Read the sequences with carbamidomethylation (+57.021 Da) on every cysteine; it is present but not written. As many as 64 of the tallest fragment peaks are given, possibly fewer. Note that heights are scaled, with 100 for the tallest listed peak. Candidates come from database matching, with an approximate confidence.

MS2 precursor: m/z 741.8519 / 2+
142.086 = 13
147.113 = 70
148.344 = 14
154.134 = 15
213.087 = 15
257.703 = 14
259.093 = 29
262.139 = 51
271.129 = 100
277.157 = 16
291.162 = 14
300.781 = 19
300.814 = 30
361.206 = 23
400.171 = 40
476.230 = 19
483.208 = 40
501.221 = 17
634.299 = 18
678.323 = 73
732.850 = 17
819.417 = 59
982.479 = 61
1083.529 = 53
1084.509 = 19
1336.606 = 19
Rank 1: (fo)-LEETYTNKDVDK 0.90
Mods: formylation on the N-terminus
Elemental formula: C63H99N15O26
Precursor error: +0.5 ppm
Explained intensity: 71%
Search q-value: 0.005
Residues whose order the peaks leave open: T6-K8
What each peak is:
142.086  b1
147.113  y1
259.093  internal EE
262.139  y2
271.129  b2
361.206  y3
400.171  b3
476.230  y4
483.208  b4-H2O
501.221  b4
732.850  p-H2O^2+
819.417  y7
982.479  y8
1083.529  y9
1336.606  b11

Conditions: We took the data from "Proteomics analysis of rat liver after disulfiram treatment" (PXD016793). The sample originates from Rattus norvegicus. Sample details: strain: Sprague-Dawley; material: liver; treatment: none (standard diet alone); dose: 0 mg/kg body weight; medium: standard diet; time: 12 weeks. Protease for the digest: trypsin. Instrument: Q Exactive; fragmentation: HCD.